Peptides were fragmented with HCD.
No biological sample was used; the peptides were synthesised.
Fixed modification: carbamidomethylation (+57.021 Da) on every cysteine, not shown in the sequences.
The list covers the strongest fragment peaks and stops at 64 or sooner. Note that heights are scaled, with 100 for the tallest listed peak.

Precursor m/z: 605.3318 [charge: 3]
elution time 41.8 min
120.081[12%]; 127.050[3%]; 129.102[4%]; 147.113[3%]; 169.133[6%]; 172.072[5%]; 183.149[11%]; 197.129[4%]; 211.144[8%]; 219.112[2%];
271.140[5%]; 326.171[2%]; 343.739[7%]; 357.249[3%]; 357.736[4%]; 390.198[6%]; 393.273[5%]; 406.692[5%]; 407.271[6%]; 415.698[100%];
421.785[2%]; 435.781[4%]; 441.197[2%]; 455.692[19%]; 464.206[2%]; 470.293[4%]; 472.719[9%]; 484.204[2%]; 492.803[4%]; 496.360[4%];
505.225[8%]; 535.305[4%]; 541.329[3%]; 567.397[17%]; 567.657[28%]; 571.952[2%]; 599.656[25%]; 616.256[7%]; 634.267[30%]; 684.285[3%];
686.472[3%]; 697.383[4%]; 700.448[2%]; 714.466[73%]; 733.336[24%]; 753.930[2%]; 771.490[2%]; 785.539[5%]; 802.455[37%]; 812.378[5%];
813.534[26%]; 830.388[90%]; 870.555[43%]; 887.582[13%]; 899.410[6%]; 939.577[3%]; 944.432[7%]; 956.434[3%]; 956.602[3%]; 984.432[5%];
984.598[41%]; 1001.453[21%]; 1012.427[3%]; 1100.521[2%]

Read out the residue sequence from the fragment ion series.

Precursor m/z 605.3318, charge 3+, neutral mass 1812.974 Da.

y series | from C-terminus | start H2O + H+ (19.018):
y1 147.113: +128.095 = K
y3 390.198: +243.085 = tentatively D + Q, or E + N, or G + W, order unknown
y4 505.225: +115.027 = D
y5 634.267: +129.042 = E
y6 733.336: +99.069 = V
y7 830.388: +97.052 = P
y8 944.432: +114.044 = N
y9 1001.453: +57.021 = G
y10 1100.521: +99.068 = V
What remains between the final y ion and the whole peptide (MH+)? 713.46 = a gap, not read here

b-ion series, N-terminus onward, starting at 1.007 (a proton):
b? 496.360: +495.353 = a gap, not read here
b? 567.397: +71.037 = A
b? 714.466: +147.069 = F
b? 813.534: +99.068 = V
b? 870.555: +57.021 = G
b? 984.598: +114.043 = N

Together the steps give <495.353>AFVGNPVED<243.085>K, with each open stretch written as its mass.

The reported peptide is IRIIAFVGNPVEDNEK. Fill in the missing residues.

495.353 Da is IRII, whose residues add up to 495.353.
243.085 Da is NE, whose residues add up to 243.086.
Total: 1812.973 Da calculated, 1812.974 Da from the precursor.

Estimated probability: 99%
Peak labels: 147.11 is y1 +K, 390.20 is y3 +NE, 505.23 is y4 +D, 634.27 is y5 +E, 733.34 is y6 +V, 830.39 is y7 +P, 415.70 is y7^2, 944.43 is y8 +N, 472.72 is y8^2, 1001.45 is y9 +G, 1100.52 is y10 +V, 496.36 is b4, 567.40 is b5 +A, 714.47 is b6 +F, 357.74 is b6^2, 813.53 is b7 +V, 407.27 is b7^2, 870.56 is b8 +G, 435.78 is b8^2, 984.60 is b9 +N, 492.80 is b9^2, 541.33 is b10^2 +P, 129.10 is y1-H2O, 616.26 is y5-H2O, 812.38 is y7-H2O, 406.69 is y7-H2O^2, 464.21 is y8-NH3^2, 984.43 is y9-NH3, 686.47 is a6, 785.54 is a7, 956.60 is a9, 599.66 is p-NH3^3, 169.13 is int(PV-CO), 172.07 is int(GN), 197.13 is int(PV), 219.11 is int(AF), 271.14 is int(VGN), 326.17 is int(PVE), 441.20 is int(PVED), 684.29 is int(PVEDNE), 120.08 is immonium F